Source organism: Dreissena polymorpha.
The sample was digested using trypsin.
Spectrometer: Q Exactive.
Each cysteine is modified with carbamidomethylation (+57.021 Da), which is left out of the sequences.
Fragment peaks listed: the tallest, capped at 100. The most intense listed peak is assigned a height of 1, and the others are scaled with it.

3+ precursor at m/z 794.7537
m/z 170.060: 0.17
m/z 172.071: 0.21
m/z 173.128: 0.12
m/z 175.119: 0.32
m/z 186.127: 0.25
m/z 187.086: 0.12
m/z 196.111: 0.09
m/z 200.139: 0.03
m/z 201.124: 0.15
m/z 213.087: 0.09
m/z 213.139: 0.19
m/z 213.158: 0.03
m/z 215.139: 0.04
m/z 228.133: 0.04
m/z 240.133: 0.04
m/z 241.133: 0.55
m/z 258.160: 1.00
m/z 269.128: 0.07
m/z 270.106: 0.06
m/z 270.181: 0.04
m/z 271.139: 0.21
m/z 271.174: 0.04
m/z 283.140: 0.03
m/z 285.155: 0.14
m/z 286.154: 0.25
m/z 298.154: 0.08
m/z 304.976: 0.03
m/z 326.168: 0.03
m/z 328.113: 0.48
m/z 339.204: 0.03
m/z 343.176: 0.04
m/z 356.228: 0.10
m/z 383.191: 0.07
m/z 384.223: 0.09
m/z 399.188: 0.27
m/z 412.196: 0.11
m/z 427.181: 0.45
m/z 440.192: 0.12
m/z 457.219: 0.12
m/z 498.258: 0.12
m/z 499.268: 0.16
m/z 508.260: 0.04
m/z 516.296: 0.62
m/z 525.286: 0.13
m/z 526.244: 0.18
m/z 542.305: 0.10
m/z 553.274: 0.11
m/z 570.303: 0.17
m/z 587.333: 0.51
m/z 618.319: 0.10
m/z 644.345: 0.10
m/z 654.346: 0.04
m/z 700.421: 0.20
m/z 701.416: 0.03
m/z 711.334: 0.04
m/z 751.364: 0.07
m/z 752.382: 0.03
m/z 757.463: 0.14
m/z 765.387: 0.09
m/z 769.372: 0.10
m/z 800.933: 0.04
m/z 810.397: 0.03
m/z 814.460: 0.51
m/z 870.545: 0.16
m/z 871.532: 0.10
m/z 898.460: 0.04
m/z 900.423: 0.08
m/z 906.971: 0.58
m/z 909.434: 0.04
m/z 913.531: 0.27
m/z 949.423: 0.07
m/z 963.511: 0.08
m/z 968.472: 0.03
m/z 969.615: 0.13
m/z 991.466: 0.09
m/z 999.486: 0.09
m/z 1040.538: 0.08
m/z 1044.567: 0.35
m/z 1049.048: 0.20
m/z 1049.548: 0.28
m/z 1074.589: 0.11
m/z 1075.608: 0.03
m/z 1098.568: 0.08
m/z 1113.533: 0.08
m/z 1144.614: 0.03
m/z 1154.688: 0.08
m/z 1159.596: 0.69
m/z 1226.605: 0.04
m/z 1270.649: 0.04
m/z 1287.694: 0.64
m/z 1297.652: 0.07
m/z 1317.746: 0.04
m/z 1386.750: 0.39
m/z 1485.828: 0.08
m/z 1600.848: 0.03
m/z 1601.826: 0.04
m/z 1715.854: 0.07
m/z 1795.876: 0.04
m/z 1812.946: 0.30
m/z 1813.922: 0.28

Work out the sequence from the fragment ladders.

The precursor appears at m/z 794.7537 with charge 3+; its neutral mass is 2381.239 Da.

Beginning at water plus a proton (19.018), read the y ions from the C-terminus:
y1 175.119: +156.101 = R
y(n) 516.296: +341.177 = a stretch that the mass alone does not identify
y(n) 587.333: +71.037 = A
y(n) 700.421: +113.088 = L/I
y(n) 814.460: +114.039 = N
y(n) 913.531: +99.071 = V
y(n) 1044.567: +131.036 = M
y(n) 1159.596: +115.029 = D
y(n) 1287.694: +128.098 = K
y(n) 1386.750: +99.056 = V
y(n) 1485.828: +99.078 = V
y(n) 1600.848: +115.020 = D
y(n) 1812.946: +212.098 = a gap that may be D + P (this step gives no order)
Intact peptide (MH+) less the final y ion: 569.30 = a stretch that the mass alone does not identify

b ladder, read from the N-terminal end, beginning with a proton (1.007):
b2 286.154: +285.147 = a gap that may be E + R, or V + W (this step gives no order)
b3 343.176: +57.022 = G
b4 457.219: +114.043 = N
b5 570.303: +113.084 = L/I

From these steps alone: <gap 285.147>GNL<gap 212.098>DVVKDMVNLA<gap 341.177>R. Mass does not tell L from I, so L stands for either.

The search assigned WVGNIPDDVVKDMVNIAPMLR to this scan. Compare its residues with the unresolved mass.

- WV: calculated 285.148, observed 285.147
- PD: calculated 212.080, observed 212.098
- PML: calculated 341.177, observed 341.177
The peptide's calculated mass is 2381.224 Da.

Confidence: 90%
Fragment ions: 172.07 = GN internal, 175.12 = y1, 200.14 = NI-28 internal, 213.09 = PD internal, 228.13 = NI internal, 258.16 = a2, 271.14 = VGN internal, 271.17 = y2-17, 285.16 = GNI internal, 286.15 = b2, 326.17 = IPD internal, 328.11 = PDD internal, 343.18 = b3, 384.22 = VGNI internal, 427.18 = PDDV internal, 440.19 = b4-17, 457.22 = b4, 499.27 = y4-17, 516.30 = y4, 542.31 = a5, 553.27 = b5-17, 570.30 = b5, 587.33 = y5, 644.35 = y11^2+, 654.35 = PDDVVK internal, 700.42 = y6, 800.93 = y14^2+, 814.46 = y7, 898.46 = b16^2+, 906.97 = y16^2+, 913.53 = y8, 963.51 = y17^2+, 1040.54 = y19-17^2+, 1044.57 = y9, 1049.05 = y19^2+, 1049.55 = y19^2+ M+1, 1098.57 = y20^2+, 1159.60 = y10, 1270.65 = y11-17, 1287.69 = y11, 1386.75 = y12, 1485.83 = y13, 1600.85 = y14, 1812.95 = y16